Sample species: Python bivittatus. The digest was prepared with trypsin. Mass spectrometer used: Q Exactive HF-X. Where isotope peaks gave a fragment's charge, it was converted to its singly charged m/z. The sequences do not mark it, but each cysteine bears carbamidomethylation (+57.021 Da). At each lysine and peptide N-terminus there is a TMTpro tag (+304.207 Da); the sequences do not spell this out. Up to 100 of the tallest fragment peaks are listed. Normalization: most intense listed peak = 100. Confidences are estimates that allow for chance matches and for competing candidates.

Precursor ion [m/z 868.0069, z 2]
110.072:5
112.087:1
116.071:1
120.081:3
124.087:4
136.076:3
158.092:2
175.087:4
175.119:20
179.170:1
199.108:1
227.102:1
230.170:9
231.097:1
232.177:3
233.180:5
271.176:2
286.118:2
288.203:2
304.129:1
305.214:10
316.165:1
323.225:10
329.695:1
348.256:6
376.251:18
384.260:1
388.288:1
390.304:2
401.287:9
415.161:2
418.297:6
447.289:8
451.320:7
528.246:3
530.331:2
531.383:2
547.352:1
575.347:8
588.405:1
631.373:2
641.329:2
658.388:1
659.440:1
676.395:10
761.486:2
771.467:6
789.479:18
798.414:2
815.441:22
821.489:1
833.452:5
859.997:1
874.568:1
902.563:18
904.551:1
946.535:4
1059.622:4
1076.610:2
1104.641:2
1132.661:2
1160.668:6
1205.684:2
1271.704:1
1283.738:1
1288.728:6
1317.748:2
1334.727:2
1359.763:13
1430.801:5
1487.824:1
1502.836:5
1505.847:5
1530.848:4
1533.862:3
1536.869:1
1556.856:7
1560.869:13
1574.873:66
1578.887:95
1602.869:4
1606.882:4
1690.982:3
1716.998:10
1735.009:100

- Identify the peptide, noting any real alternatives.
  {"AAQTLLW(ox)TELIR": "probable"}

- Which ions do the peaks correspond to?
  immonium R-NH3 at 112.087, y1-NH3 at 158.092, y1 at 175.119, y2-NH3 at 271.176, y2 at 288.203, intact tag at 305.214, a1 at 348.256, b1 at 376.251, y3-NH3 at 384.260, y3 at 401.287, b2 at 447.289, y4 at 530.331, a3 at 547.352, b3 at 575.347, y5 at 631.373, b4-H2O at 658.388, b4 at 676.395, a5 at 761.486, b5-H2O at 771.467, b5 at 789.479, y6-H2O at 815.441, y6 at 833.452, a6 at 874.568, b6 at 902.563, y7 at 946.535, y8 at 1059.622, b7 at 1104.641, y9 at 1160.668, b8 at 1205.684, y10-NH3 at 1271.704, y10 at 1288.728, b9 at 1334.727, y11 at 1359.763, precursor at 1735.009

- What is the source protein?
  NADH dehydrogenase [ubiquinone] iron-sulfur protein 8, mitochondrial (NDUFS8, A0A9F2N7I9), residues 63 to 74.